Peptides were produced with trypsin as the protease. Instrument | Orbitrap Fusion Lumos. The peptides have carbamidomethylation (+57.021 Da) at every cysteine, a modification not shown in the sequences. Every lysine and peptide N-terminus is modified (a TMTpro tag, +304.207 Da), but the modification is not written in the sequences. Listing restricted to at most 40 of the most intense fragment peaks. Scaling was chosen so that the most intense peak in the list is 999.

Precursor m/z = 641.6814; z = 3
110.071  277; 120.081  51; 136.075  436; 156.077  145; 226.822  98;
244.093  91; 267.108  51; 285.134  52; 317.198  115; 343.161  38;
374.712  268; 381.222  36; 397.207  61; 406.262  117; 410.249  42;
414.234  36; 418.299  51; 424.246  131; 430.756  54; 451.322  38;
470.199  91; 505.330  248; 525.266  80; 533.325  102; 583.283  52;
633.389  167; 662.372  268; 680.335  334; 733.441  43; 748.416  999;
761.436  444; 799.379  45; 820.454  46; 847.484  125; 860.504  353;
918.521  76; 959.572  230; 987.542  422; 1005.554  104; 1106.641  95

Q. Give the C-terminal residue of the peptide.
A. H = histidine.

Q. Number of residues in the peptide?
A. Peptide length = 14 residues.

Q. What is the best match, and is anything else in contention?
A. IDEVVVFHPLGEQH
Estimated confidence: firm

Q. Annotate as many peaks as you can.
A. 156.08 y1+, 470.20 y4+, 583.28 y5+, 680.34 y6+, 418.30 b1+, 533.33 b2+, 662.37 b3+, 761.44 b4+, 860.50 b5+, 959.57 b6+, 1106.64 b7+, 820.45 b12++, 267.11 y2-NH3+, 799.38 y7-H2O+, 505.33 a2+, 733.44 a4+, 285.13 int FH, 397.21 int PLGE, 525.27 int PLGEQ, 110.07 imm. H, 120.08 imm. F

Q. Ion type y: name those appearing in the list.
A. y1, y4, y5 and y6.

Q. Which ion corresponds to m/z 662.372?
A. The ion at m/z 662.372 is b3+, corresponding to the first 3 residues (IDE), charge 1+.